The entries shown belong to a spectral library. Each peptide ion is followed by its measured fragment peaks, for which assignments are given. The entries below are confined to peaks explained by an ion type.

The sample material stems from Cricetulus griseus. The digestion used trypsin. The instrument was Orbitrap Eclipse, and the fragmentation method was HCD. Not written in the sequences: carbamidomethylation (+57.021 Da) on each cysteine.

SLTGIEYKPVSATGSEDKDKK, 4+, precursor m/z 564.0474
159.077 37 internal-TG
169.134 48 internal-PV-CO
171.113 27 internal-GI
173.129 999 a2
197.129 27 internal-PV
201.124 241 b2
215.140 28 internal-LT
243.135 28 internal-IE
257.198 28 y2-H2O
272.161 61 internal-LTG
275.208 238 y2
292.166 68 internal-YK
300.156 28 internal-GIE
302.172 42 b3
341.183 32 b4-H2O
401.204 56 internal-TGIE
453.731 33 y8²⁺
454.569 49 y13³⁺
504.255 59 y9²⁺
518.331 41 y4
539.774 27 y10²⁺
559.545 95 precursor-H2O⁴⁺
559.795 143 precursor-NH3⁴⁺
560.046 103 precursor-NH3⁴⁺ iso1
583.293 102 y11²⁺
594.637 44 y16³⁺
632.332 79 y17³⁺
632.824 29 y12²⁺
633.355 26 y5
651.339 168 y18³⁺
672.346 61 y13-H2O²⁺
681.351 290 y13²⁺
685.021 587 y19³⁺
745.398 69 y14²⁺
762.398 27 y6
826.930 122 y15²⁺
849.433 51 y7
882.445 65 y16-H2O²⁺
891.449 170 y16²⁺
906.455 137 y8
947.991 26 y17²⁺
948.495 33 y17²⁺ iso1
976.507 40 y18²⁺
1007.502 83 y9
1165.571 54 y11
1361.691 69 y13
Probability: 0.99

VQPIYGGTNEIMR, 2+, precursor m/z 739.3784
136.076 87 imm Y
175.119 48 y1
183.150 420 internal-PI-CO
200.140 26 a2
211.108 143 b2-NH3
211.145 263 internal-PI
228.135 315 b2
306.160 22 y2
325.188 32 b3
374.209 78 internal-PIY
410.277 12 a4
419.245 28 y3
431.230 19 internal-PIYG
438.272 18 b4
520.747 45 y9²⁺
548.288 12 y4
577.289 12 y10²⁺
616.810 28 y11-H2O²⁺
625.815 525 y11²⁺
662.330 26 y5
680.839 59 y12-H2O²⁺
763.378 31 y6
820.400 110 y7
860.399 11 y8-NH3
877.421 446 y8
1022.474 19 y9-H2O
1023.464 19 y9-NH3
1040.484 948 y9
1153.568 115 y10
1232.611 14 y11-H2O
1233.599 22 y11-NH3
1250.620 999 y11
1361.652 13 y12-NH3
Probability: 0.99

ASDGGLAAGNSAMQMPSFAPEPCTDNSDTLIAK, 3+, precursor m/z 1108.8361
218.150 257 y2
314.150 196 internal-PSF-H2O
331.234 110 y3
332.161 191 internal-PSF
403.198 287 internal-PSFA
483.221 90 b6-H2O
501.231 69 b6
545.367 117 y5
572.268 102 b7
629.294 105 internal-PSFAPE
643.306 130 b8
667.818 726 y12²⁺
668.320 999 y12²⁺ iso1
780.866 193 y14²⁺
781.367 343 y14²⁺ iso1
816.384 122 y15²⁺
816.886 160 y15²⁺ iso1
861.470 95 y8
972.443 89 b12
976.497 77 y9
981.961 77 y18²⁺
982.466 143 y18²⁺ iso1
982.966 227 y18²⁺ iso2
1077.545 152 y10
1231.533 168 b14
1237.575 76 y11
1334.630 549 y12
1335.632 639 y12 iso1
1344.581 136 b15-H2O
1362.583 158 b15
1363.594 207 b15 iso1
1560.726 535 y14
1561.728 842 y14 iso1
1631.762 81 y15
1632.764 112 y15 iso1
Probability: 0.99

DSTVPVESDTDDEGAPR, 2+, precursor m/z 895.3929
169.133 83 internal-VP-CO
173.128 20 internal-TV-CO
175.119 30 y1
185.056 11 b2-H2O
197.129 84 internal-VP
201.123 13 internal-TV
240.098 14 internal-EGA-H2O
258.108 15 internal-EGA
272.172 41 y2
286.104 446 b3-H2O
304.114 137 b3
326.171 50 internal-PVE
375.188 22 a4
385.172 170 b4-H2O
400.231 43 y4
403.183 26 b4
413.204 15 internal-PVES
482.226 13 b5-H2O
528.231 19 internal-PVESD
529.274 61 y5
644.301 58 y6
685.298 26 y13-H2O²⁺
694.303 367 y13²⁺
743.838 21 y14²⁺
759.327 21 y7
860.375 72 y8
975.402 52 y9
1062.435 153 y10
1173.465 33 y11-H2O
1191.478 206 y11
1290.546 57 y12
1369.589 26 y13-H2O
1387.598 999 y13
Probability: 0.99

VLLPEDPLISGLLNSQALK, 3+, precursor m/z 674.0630
183.149 36 internal-LP-CO
185.165 384 a2
211.144 86 internal-LP
213.160 788 b2
227.103 52 internal-PE
258.145 91 internal-ISG
260.197 75 y2
324.229 86 internal-LLP
326.172 48 internal-DPL
326.244 167 b3
331.235 101 y3
342.130 441 internal-PED
371.230 35 internal-LISG
387.230 43 y7²⁺
401.179 65 internal-NSQA
411.261 38 internal-PLIS
423.298 44 b4
439.183 47 internal-PEDP
439.256 49 internal-DPLI
455.214 119 internal-LPED
459.293 70 y4
515.800 35 y10²⁺
546.326 212 y5
552.268 351 internal-PEDPL
643.343 88 y6-NH3
649.356 60 b6-H2O
660.369 778 y6
665.351 355 internal-PEDPLI
667.366 160 b6
677.410 51 y13²⁺
756.427 73 y7-NH3
764.420 185 b7
773.452 720 y7
839.465 57 y16-NH3²⁺
847.971 245 y16²⁺
877.504 519 b8
886.536 154 y8
904.511 134 y17²⁺
943.558 460 y9
990.587 86 b9
1012.580 43 y10-H2O
1013.567 71 y10-NH3
1030.590 999 y10
1116.630 41 b11-H2O
1134.641 152 b11
1143.674 205 y11
1247.725 46 b12
1353.809 133 y13
1468.837 45 y14
Probability: 0.99

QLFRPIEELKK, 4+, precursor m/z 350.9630
129.103 999 y1-H2O
130.087 280 y1-NH3
147.113 466 y1
194.650 151 y3²⁺
264.159 71 b4-H2O²⁺
275.208 204 y2
312.685 71 b5-H2O²⁺
346.460 113 precursor-H2O⁴⁺
346.711 112 precursor-H2O⁴⁺ iso1
367.246 76 internal-RPI
369.227 144 b6-H2O²⁺
388.293 117 y3
419.751 73 y7-H2O²⁺
433.749 186 b7-H2O²⁺
498.270 108 b8-H2O²⁺
514.315 106 internal-LFRP
517.335 128 y4
528.294 188 b4-NH3
580.346 77 y9²⁺
628.366 80 y5-H2O
646.377 145 y5
Probability: 0.99